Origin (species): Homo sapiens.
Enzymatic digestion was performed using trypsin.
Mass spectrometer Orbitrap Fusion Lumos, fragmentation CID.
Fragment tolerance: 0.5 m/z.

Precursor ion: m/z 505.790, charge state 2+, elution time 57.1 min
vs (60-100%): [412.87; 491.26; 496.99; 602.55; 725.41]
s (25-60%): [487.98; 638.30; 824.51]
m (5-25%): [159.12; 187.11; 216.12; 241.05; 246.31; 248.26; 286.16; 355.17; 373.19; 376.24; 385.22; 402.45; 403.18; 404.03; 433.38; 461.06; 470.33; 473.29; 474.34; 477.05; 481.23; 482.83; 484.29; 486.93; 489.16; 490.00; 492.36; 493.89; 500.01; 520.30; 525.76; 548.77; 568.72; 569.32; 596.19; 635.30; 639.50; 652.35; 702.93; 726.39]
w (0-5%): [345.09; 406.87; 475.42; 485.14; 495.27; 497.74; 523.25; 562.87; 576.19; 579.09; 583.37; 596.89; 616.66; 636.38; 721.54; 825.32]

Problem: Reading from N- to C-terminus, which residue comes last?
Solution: It is lysine (K).

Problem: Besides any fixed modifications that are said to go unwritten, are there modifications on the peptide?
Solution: Yes, specifically a TMT 6/10/11-plex tag on K7.

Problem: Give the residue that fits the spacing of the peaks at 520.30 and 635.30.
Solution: Here the gap is 115.00, a match for aspartate (D) with its residue mass of 115.03.

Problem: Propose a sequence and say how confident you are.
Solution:
* SVVSFDK(tmt) 0.98

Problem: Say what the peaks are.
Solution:
* 159.12 = a2
* 187.11 = b2
* 286.16 = b3
* 355.17 = b4-H2O
* 373.19 = b4
* 376.24 = y1
* 412.87 = y5++
* 473.29 = y2-H2O
* 491.26 = y2
* 492.36 = y2 isotope
* 496.99 = parent-H2O++
* 520.30 = b5
* 635.30 = b6
* 636.38 = b6 isotope
* 638.30 = y3
* 725.41 = y4
* 726.39 = y4 isotope
* 824.51 = y5
* 825.32 = y5 isotope

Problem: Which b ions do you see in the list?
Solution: b2, b3, b4, b5 and b6.

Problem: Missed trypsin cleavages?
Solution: Zero.